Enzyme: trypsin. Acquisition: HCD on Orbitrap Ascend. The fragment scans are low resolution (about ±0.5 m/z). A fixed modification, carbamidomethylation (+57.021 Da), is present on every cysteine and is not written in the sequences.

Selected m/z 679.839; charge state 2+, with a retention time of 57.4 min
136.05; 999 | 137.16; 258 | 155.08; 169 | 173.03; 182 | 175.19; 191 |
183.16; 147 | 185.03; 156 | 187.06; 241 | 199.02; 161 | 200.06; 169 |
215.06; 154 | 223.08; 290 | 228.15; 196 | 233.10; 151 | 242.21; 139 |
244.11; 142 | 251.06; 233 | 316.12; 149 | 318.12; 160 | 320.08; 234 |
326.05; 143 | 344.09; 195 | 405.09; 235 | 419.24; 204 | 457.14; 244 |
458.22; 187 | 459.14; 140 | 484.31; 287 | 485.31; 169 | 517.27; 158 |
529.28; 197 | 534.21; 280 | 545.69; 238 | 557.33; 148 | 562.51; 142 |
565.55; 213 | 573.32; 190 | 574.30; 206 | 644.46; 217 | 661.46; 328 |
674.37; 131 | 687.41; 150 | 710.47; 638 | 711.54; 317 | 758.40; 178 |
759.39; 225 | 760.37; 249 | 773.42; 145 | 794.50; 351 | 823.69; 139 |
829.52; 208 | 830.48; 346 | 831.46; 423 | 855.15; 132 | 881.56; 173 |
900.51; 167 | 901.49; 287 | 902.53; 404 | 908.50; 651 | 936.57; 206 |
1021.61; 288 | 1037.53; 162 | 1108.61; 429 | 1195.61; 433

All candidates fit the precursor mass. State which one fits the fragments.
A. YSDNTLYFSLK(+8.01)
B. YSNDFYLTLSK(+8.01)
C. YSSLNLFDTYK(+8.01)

The answer is C. How many b and y ions match? 4 for A, 5 for B and 11 for C.

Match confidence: 99%
Matched peaks: 155.08 is y1 | 223.08 is a2 | 233.10 is b2-18 | 251.06 is b2 | 318.12 is y2 | 320.08 is b3-18 | 419.24 is y3 | 517.27 is y4-17 | 534.21 is y4 | 794.50 is y6 | 908.50 is y7 | 1021.61 is y8 | 1108.61 is y9 | 1195.61 is y10